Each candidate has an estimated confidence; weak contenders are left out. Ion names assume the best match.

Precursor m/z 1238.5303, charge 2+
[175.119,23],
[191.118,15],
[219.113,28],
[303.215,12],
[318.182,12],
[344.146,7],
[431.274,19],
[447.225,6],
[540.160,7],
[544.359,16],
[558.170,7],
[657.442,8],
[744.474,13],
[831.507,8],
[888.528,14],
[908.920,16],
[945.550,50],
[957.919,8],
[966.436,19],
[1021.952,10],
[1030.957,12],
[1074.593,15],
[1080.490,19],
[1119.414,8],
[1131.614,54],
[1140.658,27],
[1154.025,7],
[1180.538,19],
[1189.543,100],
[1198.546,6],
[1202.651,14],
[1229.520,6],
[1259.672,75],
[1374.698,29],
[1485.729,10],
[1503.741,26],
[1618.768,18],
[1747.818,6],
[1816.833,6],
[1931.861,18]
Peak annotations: 175.119 = y1 +R, 303.215 = y2 +K, 431.274 = y3 +Q, 544.359 = y4 +L, 657.442 = y5 +L, 744.474 = y6 +S, 831.507 = y7 +S, 888.528 = y8 +G, 945.550 = y9 +G, 1074.593 = y10 +E, 1131.614 = y11 +G, 1202.651 = y12 +A, 1259.672 = y13 +G, 1374.698 = y14 +D, 1503.741 = y15 +E, 1618.768 = y16 +D, 1747.818 = y17 +E, 957.919 = y18 2+ +S(+79.97), 219.113 = b2 +AF, 318.182 = b3 +V, 447.225 = b4 +E, 1485.729 = y15-H2O, 1816.833 = y18-H3PO4, 908.920 = y18-H3PO4 2+, 1931.861 = y19-H3PO4, 966.436 = y19-H3PO4 2+, 1030.957 = y20-H3PO4 2+, 1080.490 = y21-H3PO4 2+, 1154.025 = y22-H3PO4 2+, 1119.414 = b10-H3PO4, 191.118 = a2, 1189.543 = prec-H3PO4 2+, 1229.520 = prec-H2O 2+, 344.146 = int. VED
First choice: AFVEDS(+79.97)EDEDGAGEGGSSLLQKR (prob. 99%)
Modified residues: phosphorylation on S6
Theoretical neutral mass: 2475.0439 Da
Precursor mass error: +0.9 ppm
Matched intensity: 90%
Observed mass: 2475.046 Da
Order taken from the database: A1-F2

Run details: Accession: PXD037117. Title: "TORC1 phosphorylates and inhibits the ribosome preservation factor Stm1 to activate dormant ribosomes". Species in the dataset: Saccharomyces cerevisiae and Homo sapiens. Experimental condition: extract: phosphopeptides (Fe(III)-IMAC enrichment). The instrument was Orbitrap Fusion Lumos.